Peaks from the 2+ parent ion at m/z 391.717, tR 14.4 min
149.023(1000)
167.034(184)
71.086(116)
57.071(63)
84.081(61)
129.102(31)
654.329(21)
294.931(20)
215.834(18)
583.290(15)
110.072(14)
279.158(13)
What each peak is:
ion	m/z
y5	583.29
y6 +A	654.33
immonium K-NH3	84.08
immonium H	110.07
Proposed sequence: KAEAAHR (high, 90%)
Modified residues: none | Molecular formula: C32H55N13O10 | Calculated mass: 781.4195 Da | Bonds covered: 2 of 6 | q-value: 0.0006 | Species: Mus musculus | Order not shown by the fragments: E3-R7

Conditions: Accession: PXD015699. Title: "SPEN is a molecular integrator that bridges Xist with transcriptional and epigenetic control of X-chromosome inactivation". The sample is from Mus musculus. Conditions of this sample: material: nuclear extract; extract: GFP-trap immunoprecipitate. Enzymatic digestion was performed using trypsin. Tandem mass spectra were obtained on Q Exactive HF-X by means of HCD fragmentation.